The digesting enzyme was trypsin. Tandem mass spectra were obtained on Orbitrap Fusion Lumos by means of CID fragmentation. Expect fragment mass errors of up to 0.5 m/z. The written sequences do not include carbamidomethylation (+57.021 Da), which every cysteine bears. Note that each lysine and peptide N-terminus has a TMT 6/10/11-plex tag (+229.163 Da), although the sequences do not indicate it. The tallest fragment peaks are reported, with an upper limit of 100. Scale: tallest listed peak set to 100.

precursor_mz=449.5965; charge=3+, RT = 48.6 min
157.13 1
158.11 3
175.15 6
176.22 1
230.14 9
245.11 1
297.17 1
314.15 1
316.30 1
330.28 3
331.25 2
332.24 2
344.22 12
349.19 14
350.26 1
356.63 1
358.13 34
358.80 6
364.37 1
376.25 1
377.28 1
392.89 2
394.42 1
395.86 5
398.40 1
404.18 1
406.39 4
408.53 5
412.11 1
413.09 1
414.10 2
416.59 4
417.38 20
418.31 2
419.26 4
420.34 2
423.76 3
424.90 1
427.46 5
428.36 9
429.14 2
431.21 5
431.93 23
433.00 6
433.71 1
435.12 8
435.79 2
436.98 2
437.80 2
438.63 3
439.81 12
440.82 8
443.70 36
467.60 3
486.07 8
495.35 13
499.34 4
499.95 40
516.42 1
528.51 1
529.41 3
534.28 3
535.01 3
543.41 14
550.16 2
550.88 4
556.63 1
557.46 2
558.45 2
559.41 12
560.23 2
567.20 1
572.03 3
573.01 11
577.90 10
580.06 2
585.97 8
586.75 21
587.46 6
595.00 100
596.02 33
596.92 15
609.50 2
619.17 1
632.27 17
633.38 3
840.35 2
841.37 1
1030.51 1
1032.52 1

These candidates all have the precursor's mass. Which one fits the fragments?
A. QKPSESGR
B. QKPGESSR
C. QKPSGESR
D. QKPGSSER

B = QKPGESSR. b and y ion matches: 9 for A, 12 for B, 9 for C and 9 for D.

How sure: 99%
Annotation:
- y(3), 349.19
- y(6), 632.27
- y(7)^2+, 495.35
- b(1), 358.13
- b(4)^2+, 435.12
- b(5)^2+, 499.95
- b(6)^2+, 543.41
- b(7)^2+, 586.75
- y(1)-NH3, 158.11
- b(7)-H2O^2+, 577.90
- a(1), 330.28
- prec-H2O^3+, 443.70
- y(3) isotope, 350.26
- y(6) isotope, 633.38